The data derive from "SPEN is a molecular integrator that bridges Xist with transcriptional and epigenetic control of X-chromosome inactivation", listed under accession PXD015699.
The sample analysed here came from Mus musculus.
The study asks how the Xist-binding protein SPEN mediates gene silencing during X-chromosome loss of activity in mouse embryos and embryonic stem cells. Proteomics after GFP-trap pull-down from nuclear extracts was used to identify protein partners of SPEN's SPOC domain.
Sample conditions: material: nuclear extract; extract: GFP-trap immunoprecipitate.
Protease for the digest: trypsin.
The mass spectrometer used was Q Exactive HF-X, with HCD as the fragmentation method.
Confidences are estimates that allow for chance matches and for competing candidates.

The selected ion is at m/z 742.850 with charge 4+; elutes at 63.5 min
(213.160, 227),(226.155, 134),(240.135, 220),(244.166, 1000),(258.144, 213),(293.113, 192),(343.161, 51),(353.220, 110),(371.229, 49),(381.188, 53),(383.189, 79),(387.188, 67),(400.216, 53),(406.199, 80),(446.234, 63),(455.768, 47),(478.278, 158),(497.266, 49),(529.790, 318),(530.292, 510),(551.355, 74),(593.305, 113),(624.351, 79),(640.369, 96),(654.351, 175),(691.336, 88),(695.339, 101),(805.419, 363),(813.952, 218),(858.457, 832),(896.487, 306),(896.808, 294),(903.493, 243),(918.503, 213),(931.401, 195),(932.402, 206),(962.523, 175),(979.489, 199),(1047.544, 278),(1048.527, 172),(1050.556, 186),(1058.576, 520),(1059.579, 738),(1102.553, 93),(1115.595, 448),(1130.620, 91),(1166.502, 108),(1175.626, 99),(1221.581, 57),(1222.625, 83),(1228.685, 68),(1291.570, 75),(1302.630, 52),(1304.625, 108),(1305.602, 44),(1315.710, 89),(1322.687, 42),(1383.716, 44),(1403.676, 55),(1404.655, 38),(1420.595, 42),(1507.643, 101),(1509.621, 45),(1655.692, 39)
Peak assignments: y2 +PK 244.166, y5 +HKD 624.351, y9 1102.553, y11 +EA 1302.630, y12 +T 1403.676, y21++ 1221.581, b2 +VL 213.160, b7 640.369, b24++ 1305.602, y2-H2O 226.155
Best hit: VLGEAGLSETNFSEMTEATDYVHKDPK
How sure: highly likely
Mods: none; Theoretical neutral mass: 2967.3808 Da; Explained intensity: 16%; From protein: SWI/SNF-related matrix-associated actin-dependent regulator of chromatin subfamily A-like protein 1 (Smarcal1, Q8BJL0); Organism: Mus musculus; Order taken from the database: V1-L2, G3-G6, S8-M15, E17-A18, T19-V22, H23-K24, P26-K27